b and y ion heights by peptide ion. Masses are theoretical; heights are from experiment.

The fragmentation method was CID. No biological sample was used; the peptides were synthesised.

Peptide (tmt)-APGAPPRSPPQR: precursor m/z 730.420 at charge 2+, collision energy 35
301.207 ... 0.885 b1
303.178 ... 0.038 y2
398.260 ... 0.077 b2
400.230 ... 0.038 y3
438.766 ... 0.115 b7++
455.282 ... 0.192 b3
467.764 ... 0.115 y8++
482.282 ... 0.077 b8++
497.283 ... 0.539 y4
503.283 ... 0.038 y9++
526.319 ... 0.808 b4
530.809 ... 0.038 b9++
579.335 ... 0.038 b10++
580.320 ... 1.000 y11++
584.315 ... 0.423 y5
623.371 ... 0.115 b5
643.364 ... 0.461 b11++
720.424 ... 0.038 b6
876.525 ... 0.231 b7
934.522 ... 0.385 y8
963.557 ... 0.308 b8
1005.559 ... 0.154 y9
1159.633 ... 0.423 y11
1285.721 ... 0.346 b11

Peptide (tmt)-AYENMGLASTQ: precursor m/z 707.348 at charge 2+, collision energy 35
248.124 ... 0.200 y2
301.207 ... 0.450 b1
335.156 ... 0.250 y3
406.193 ... 0.250 y4
464.271 ... 0.050 b2
519.277 ... 0.050 y5
576.299 ... 0.350 y6
593.313 ... 0.150 b3
821.382 ... 0.050 y8
838.397 ... 0.250 b5
895.418 ... 0.100 b6
950.425 ... 0.100 y9
1008.502 ... 0.550 b7
1079.539 ... 1.000 b8
1113.488 ... 0.350 y10
1166.571 ... 0.500 b9
1267.619 ... 0.550 b10

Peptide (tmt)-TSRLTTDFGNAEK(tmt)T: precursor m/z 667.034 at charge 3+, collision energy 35
287.679 ... 0.020 b3++
331.218 ... 0.010 b1
418.250 ... 0.010 b2
445.269 ... 0.030 b6++
477.323 ... 0.140 y2
502.782 ... 1.000 b7++
576.317 ... 0.060 b8++
604.827 ... 0.080 b9++
606.366 ... 0.110 y3
677.403 ... 0.070 y4
697.367 ... 0.040 b11++
761.889 ... 0.190 b12++
791.446 ... 0.040 y5
834.941 ... 0.030 y13++
848.468 ... 0.110 y6
889.530 ... 0.010 b6
995.536 ... 0.440 y7
1004.557 ... 0.060 b7
1110.563 ... 0.010 y8
1151.626 ... 0.010 b8
1208.647 ... 0.010 b9

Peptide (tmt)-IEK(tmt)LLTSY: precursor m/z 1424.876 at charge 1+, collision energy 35
472.297 ... 0.050 b2
829.555 ... 0.580 b3
942.639 ... 0.870 b4
953.587 ... 0.220 y6
1055.723 ... 1.000 b5
1082.630 ... 0.240 y7
1156.771 ... 0.620 b6
1243.803 ... 0.410 b7

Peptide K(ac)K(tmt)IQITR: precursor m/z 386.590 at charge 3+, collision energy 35
175.119 ... 0.140 y1
259.158 ... 0.070 y4++
264.689 ... 0.360 b2++
276.167 ... 0.240 y2
315.700 ... 0.280 y5++
321.231 ... 1.000 b3++
389.251 ... 0.010 y3
441.802 ... 0.150 b5++
492.326 ... 0.050 b6++
494.329 ... 0.210 y6++
517.309 ... 0.600 y4
528.371 ... 0.570 b2
630.393 ... 0.260 y5
641.455 ... 0.090 b3

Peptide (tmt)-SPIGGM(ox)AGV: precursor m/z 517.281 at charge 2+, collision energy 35
175.108 ... 0.111 y2
246.145 ... 0.333 y3
317.202 ... 0.222 b1
393.180 ... 0.111 y4
450.202 ... 0.222 y5
507.223 ... 0.555 y6
527.339 ... 0.666 b3
584.361 ... 0.167 b4
641.382 ... 0.167 b5
717.360 ... 0.222 y8
788.417 ... 1.000 b6
859.455 ... 0.444 b7
916.476 ... 0.278 b8

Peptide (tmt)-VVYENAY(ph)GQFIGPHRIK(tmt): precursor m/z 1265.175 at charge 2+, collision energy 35
376.276 ... 0.120 y1
428.307 ... 0.200 b2
489.360 ... 0.190 y2
591.370 ... 0.180 b3
645.461 ... 0.220 y3
691.417 ... 0.040 y10++
720.413 ... 0.380 b4
782.520 ... 0.030 y4
812.932 ... 0.020 y11++
834.456 ... 0.330 b5
848.450 ... 0.060 y12++
879.573 ... 0.270 y5
905.493 ... 0.310 b6
936.594 ... 1.000 y6
942.948 ... 0.020 b14++
969.993 ... 0.010 y14++
1020.998 ... 0.090 b15++
1049.678 ... 0.250 y7
1051.525 ... 0.270 y15++
1077.540 ... 0.430 b16++
1101.059 ... 0.240 y16++
1148.523 ... 0.280 b7
1196.747 ... 0.320 y8
1205.544 ... 0.120 b8
1324.805 ... 0.070 y9
1333.603 ... 0.200 b9
1381.827 ... 0.340 y10
1480.671 ... 0.210 b10
1593.755 ... 0.340 b11
1624.856 ... 0.110 y11
1650.777 ... 0.110 b12
1695.893 ... 0.160 y12
1809.936 ... 0.190 y13
1884.888 ... 0.030 b14
1938.979 ... 0.030 y14

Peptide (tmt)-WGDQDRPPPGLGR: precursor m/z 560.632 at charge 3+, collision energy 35
173.116 ... 0.020 y3++
175.119 ... 0.110 y1
232.140 ... 0.050 y2
250.153 ... 0.030 y5++
298.679 ... 0.070 y6++
345.224 ... 0.060 y3
347.206 ... 0.130 y7++
402.246 ... 0.070 y4
416.250 ... 0.130 b1
425.256 ... 0.650 y8++
473.271 ... 0.150 b2
482.770 ... 0.090 y9++
494.246 ... 0.550 b6++
499.299 ... 0.270 y5
542.772 ... 0.440 b7++
546.799 ... 1.000 y10++
588.298 ... 0.850 b3
591.299 ... 0.170 b8++
596.352 ... 0.200 y6
604.313 ... 0.140 y11++
632.823 ... 0.100 y12++
639.825 ... 0.120 b9++
668.336 ... 0.260 b10++
693.404 ... 0.740 y7
716.357 ... 0.250 b4
724.878 ... 0.270 b11++
753.389 ... 0.590 b12++
831.383 ... 0.260 b5
849.505 ... 0.060 y8
964.532 ... 0.050 y9
987.485 ... 0.010 b6

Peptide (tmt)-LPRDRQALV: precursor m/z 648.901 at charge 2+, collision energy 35
231.170 ... 0.017 y2
343.254 ... 0.169 b1
356.221 ... 0.034 b4++
430.266 ... 0.034 y4
434.272 ... 0.102 b5++
477.778 ... 0.119 y8++
498.301 ... 0.068 b6++
533.820 ... 0.169 b7++
586.367 ... 0.746 y5
590.362 ... 1.000 b8++
596.408 ... 0.153 b3
701.394 ... 0.119 y6
711.435 ... 0.627 b4
867.536 ... 0.034 b5
954.548 ... 0.068 y8

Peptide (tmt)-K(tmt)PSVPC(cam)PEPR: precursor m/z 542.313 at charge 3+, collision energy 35
175.119 ... 0.100 y1
272.172 ... 0.520 y2
294.218 ... 0.140 b1++
329.652 ... 0.010 y5++
342.744 ... 0.010 b2++
378.179 ... 0.040 y6++
386.260 ... 0.090 b3++
401.214 ... 0.010 y3
427.713 ... 0.020 y7++
435.794 ... 0.230 b4++
471.229 ... 0.010 y8++
484.321 ... 0.080 b5++
498.267 ... 0.090 y4
519.755 ... 0.170 y9++
564.336 ... 0.190 b6++
587.428 ... 0.100 b1
612.862 ... 0.020 b7++
658.298 ... 0.010 y5
677.384 ... 1.000 b8++
725.910 ... 0.060 b9++
755.350 ... 0.200 y6
854.419 ... 0.010 y7
870.581 ... 0.100 b4
1038.504 ... 0.060 y9

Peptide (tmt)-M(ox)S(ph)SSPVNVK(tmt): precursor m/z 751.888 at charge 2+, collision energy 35
344.731 ... 0.090 y4++
376.276 ... 0.610 y1
377.206 ... 0.190 b1
393.258 ... 0.030 y5++
475.344 ... 0.130 y2
480.290 ... 0.130 y7++
544.204 ... 0.150 b2
563.789 ... 0.990 y8++
589.387 ... 0.230 y3
631.236 ... 0.050 b3
688.456 ... 0.460 y4
718.268 ... 0.460 b4
785.508 ... 1.000 y5
815.321 ... 0.050 b5
872.540 ... 0.300 y6
914.389 ... 0.190 b6
959.572 ... 0.680 y7
1028.432 ... 0.150 b7
1126.571 ... 0.080 y8
1127.500 ... 0.300 b8

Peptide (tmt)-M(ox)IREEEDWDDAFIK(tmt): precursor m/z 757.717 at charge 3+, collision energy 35
323.699 ... 0.020 b3++
376.276 ... 0.330 y1
377.206 ... 0.070 b1
452.742 ... 0.070 b5++
489.360 ... 0.390 y2
490.290 ... 0.070 b2
517.263 ... 0.070 b6++
562.303 ... 0.010 y7++
574.776 ... 0.920 b7++
636.428 ... 0.390 y3
646.391 ... 0.020 b3
667.816 ... 0.090 b8++
684.338 ... 0.030 y9++
707.465 ... 1.000 y4
725.330 ... 0.740 b9++
748.859 ... 0.120 y10++
782.843 ... 0.760 b10++
818.362 ... 0.270 b11++
822.492 ... 0.570 y5
891.431 ... 0.040 y12++
891.896 ... 0.410 b12++
904.476 ... 0.010 b5
937.519 ... 0.090 y6
947.973 ... 0.040 y13++
948.438 ... 0.300 b13++
1033.519 ... 0.020 b6
1123.599 ... 0.570 y7
1148.546 ... 0.020 b7
1238.625 ... 0.040 y8
1564.679 ... 0.010 b10

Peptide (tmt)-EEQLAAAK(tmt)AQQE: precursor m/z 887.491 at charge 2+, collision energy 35
359.213 ... 0.110 b1
487.777 ... 0.020 y7++
488.255 ... 0.230 b2
616.314 ... 0.340 b3
643.867 ... 0.050 y10++
650.387 ... 0.340 b8++
685.906 ... 0.290 b9++
729.398 ... 0.330 b4
749.935 ... 0.460 b10++
800.435 ... 0.530 b5
813.964 ... 1.000 b11++
832.473 ... 0.240 y5
871.472 ... 0.270 b6
903.510 ... 0.220 y6
942.509 ... 0.190 b7
974.547 ... 0.330 y7
1045.584 ... 0.340 y8
1158.668 ... 0.180 y9
1286.727 ... 0.140 y10
1299.767 ... 0.060 b8
1370.804 ... 0.060 b9
1415.769 ... 0.090 y11
1498.863 ... 0.020 b10

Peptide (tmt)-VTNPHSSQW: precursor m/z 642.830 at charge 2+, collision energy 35
322.643 ... 0.014 y5++
329.239 ... 0.054 b1
333.156 ... 0.068 y2
389.724 ... 0.284 b5++
420.188 ... 0.068 y3
430.286 ... 0.068 b2
433.240 ... 0.554 b6++
476.756 ... 0.189 b7++
507.220 ... 0.081 y4
540.785 ... 1.000 b8++
544.329 ... 0.581 b3
741.331 ... 0.270 y6
778.441 ... 0.608 b5
855.374 ... 0.027 y7
865.473 ... 0.284 b6
952.505 ... 0.176 b7
956.422 ... 0.027 y8